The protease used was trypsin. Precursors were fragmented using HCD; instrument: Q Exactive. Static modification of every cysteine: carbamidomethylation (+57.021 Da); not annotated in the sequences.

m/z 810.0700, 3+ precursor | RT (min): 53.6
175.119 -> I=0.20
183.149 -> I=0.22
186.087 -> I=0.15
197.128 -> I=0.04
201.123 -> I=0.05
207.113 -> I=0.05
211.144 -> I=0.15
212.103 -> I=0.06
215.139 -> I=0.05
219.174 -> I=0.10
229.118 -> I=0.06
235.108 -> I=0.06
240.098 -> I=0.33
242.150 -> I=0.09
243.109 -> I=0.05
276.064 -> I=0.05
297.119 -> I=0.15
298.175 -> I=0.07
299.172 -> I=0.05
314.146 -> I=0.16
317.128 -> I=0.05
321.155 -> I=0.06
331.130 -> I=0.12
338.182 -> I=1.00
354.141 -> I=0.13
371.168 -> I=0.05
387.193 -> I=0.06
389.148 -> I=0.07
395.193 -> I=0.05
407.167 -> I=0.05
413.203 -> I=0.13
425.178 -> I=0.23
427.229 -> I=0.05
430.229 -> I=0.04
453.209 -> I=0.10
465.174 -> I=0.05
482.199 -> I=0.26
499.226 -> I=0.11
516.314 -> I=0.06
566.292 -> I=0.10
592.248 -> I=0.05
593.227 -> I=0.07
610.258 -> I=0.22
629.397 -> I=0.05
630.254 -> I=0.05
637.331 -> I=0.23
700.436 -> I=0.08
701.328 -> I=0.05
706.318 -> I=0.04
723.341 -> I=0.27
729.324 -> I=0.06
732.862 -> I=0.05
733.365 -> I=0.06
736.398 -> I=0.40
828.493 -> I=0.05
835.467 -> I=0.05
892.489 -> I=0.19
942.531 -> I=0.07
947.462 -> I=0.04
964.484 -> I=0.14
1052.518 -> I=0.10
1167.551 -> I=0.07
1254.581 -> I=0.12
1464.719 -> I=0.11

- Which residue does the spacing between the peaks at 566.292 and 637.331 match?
  Measured gap 71.039 versus residue mass 71.037: a match to alanine (A).

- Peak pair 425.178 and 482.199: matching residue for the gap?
  They sit 57.021 apart, and that matches glycine (G) (residue mass 57.021).

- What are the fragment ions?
  y1 +R at 175.12, y2 +Y at 338.18, y3 +D at 453.21, y4 +L at 566.29, y5 +A at 637.33, y6 +V at 736.40, y7 +V at 835.47, y8 +G at 892.49, y9 +C at 1052.52, y10 +D at 1167.55, y11 +S at 1254.58, y13 +PL at 1464.72, y13 2+ at 732.86, b2 +[-17.0265]-QQ at 240.10, b3 +G at 297.12, b4 +Q at 425.18, b5 +G at 482.20, b6 +Q at 610.26, b7 +I at 723.34, b9 +QL at 964.48, y2-NH3 at 321.16, b4-H2O at 407.17, b5-NH3 at 465.17, b6-H2O at 592.25, b6-NH3 at 593.23, b7-NH3 at 706.32, b9-NH3 at 947.46, a2 at 212.10, LP-CO internal at 183.15, QG internal at 186.09, LS internal at 201.12, LP internal at 211.14, LD internal at 229.12, QI internal at 242.15, GQG internal at 243.11, DC internal at 276.06, PLS internal at 298.18, GQI internal at 299.17, QGQ internal at 314.15, CGV internal at 317.13, QGQG internal at 371.17, PLSD internal at 413.20, QGQI internal at 427.23, PLSDCG internal at 630.25, y13 2+ isotope at 733.37

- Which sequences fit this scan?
  [-17.0265]-QQGQGQIQLPLSDCGVVALDYR
Conf.: very high

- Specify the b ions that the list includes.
  b2, b3, b4, b5, b6, b7 and b9.

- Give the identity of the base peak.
  m/z 338.182 = y2; the last 2 residues (YR), charge 1+.

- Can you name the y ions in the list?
  y1, y2, y3, y4, y5, y6, y7, y8, y9, y10, y11 and y13.